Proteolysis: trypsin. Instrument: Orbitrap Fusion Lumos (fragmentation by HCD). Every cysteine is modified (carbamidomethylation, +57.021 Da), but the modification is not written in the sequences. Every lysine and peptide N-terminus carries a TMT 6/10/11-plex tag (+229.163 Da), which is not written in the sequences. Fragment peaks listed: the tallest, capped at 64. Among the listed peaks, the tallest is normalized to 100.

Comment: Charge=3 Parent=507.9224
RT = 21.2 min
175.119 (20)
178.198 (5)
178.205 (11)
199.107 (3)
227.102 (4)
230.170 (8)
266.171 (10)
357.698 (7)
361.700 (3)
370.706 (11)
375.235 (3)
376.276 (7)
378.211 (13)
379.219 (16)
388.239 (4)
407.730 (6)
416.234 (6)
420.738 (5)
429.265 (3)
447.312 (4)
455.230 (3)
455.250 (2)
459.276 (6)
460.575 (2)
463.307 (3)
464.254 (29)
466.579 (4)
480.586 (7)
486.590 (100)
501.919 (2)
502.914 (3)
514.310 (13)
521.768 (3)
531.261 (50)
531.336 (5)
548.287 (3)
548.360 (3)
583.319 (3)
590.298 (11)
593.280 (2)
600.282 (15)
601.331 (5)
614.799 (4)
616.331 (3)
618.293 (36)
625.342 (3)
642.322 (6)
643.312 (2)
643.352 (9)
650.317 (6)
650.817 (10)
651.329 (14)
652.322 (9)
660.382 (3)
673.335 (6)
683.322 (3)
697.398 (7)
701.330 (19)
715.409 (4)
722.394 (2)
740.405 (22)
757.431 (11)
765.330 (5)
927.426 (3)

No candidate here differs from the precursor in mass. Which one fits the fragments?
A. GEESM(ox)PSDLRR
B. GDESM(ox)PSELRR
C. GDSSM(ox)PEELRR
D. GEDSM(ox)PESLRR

Chosen: D (GEDSM(ox)PESLRR).

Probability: 0.99
Assignments: 175.119 y1, 531.336 y4, 266.171 y4++, 660.382 y5, 757.431 y6, 379.219 y6++, 416.234 b2, 531.261 b3, 618.293 b4, 765.330 b5, 514.310 y4-NH3, 643.352 y5-NH3, 740.405 y6-NH3, 370.706 y6-NH3++, 600.282 b4-H2O, 701.330 b5-CH4SO, 927.426 b7-CH4SO, 388.239 a2, 590.298 a4, 486.590 p-CH4SO+++, 501.919 p-H2O+++, 583.319 internal PESLR, 230.170 intact tag